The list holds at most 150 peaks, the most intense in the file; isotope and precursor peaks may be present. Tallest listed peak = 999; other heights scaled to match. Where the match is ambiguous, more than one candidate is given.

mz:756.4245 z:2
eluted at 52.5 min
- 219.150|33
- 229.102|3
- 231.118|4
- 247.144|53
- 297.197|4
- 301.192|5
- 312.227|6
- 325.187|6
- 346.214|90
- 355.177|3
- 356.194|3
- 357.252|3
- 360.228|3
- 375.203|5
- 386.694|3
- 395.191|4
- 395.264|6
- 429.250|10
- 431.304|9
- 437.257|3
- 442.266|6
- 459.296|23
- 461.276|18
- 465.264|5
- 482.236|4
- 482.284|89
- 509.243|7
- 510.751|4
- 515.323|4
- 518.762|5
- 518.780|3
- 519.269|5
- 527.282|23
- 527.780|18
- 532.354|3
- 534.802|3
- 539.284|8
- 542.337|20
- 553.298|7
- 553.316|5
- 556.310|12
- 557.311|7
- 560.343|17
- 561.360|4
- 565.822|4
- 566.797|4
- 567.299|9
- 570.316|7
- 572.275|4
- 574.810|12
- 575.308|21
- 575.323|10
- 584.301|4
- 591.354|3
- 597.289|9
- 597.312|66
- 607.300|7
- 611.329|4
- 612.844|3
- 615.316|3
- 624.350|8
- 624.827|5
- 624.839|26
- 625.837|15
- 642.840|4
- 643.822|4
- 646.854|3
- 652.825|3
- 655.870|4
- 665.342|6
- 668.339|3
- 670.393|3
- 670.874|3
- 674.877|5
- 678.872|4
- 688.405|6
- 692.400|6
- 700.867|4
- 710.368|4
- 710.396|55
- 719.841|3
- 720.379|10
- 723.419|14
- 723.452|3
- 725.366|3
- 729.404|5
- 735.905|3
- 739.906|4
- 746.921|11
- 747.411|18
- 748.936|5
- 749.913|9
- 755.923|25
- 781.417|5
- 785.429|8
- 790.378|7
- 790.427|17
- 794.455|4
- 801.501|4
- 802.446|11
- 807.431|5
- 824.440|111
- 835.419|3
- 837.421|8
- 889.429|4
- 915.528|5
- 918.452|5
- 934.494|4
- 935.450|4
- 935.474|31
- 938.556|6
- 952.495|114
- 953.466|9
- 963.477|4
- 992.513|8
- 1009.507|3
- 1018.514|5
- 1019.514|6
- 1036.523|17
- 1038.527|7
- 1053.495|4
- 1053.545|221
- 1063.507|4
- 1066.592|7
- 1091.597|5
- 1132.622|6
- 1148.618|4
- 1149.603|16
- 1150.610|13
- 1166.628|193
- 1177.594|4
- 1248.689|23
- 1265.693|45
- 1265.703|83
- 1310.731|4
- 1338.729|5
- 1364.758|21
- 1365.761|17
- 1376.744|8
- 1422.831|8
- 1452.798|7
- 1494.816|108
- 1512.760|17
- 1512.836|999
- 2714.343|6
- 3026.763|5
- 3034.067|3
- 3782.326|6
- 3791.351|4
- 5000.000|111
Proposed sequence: FVVLTQNIDGLHR
Estimated confidence: likely
Also possible: -
Precursor neutral mass: 1510.834 Da
Fragment ions: 219.15 (a2), 247.14 (b2), 312.23 (internal VVL), 346.21 (b3), 356.19 (internal QNI), 431.30 (a4), 442.27 (internal VLTQ), 459.30 (b4), 465.26 (y4-NH3), 482.28 (y4), 518.76 (y9-NH3++), 527.28 (y9++), 527.78 (y9++ 13C), 532.35 (a5), 542.34 (b5-H2O), 560.34 (b5), 574.81 (y10-H2O++), 575.31 (y10-NH3++), 597.31 (y5), 624.35 (y11-H2O++), 624.84 (y11-NH3++), 670.39 (b6-H2O), 688.41 (b6), 710.40 (y6), 747.41 (precursor-H2O++), 785.43 (b7-NH3), 802.45 (b7), 824.44 (y7), 915.53 (b8), 934.49 (y8-H2O), 935.47 (y8-NH3), 952.50 (y8), 1036.52 (y9-NH3), 1053.55 (y9), 1148.62 (y10-H2O), 1149.60 (y10-NH3), 1150.61 (y10-NH3 13C), 1166.63 (y10), 1248.69 (y11-NH3), 1265.69 (y11), 1364.76 (y12), 1365.76 (y12 13C)

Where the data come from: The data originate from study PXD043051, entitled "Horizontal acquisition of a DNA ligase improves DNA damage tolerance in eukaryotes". Organism of origin: Adineta vaga. The sample: material: whole animal soluble protein extract. The digestion used trypsin. The instrument was timsTOF Pro.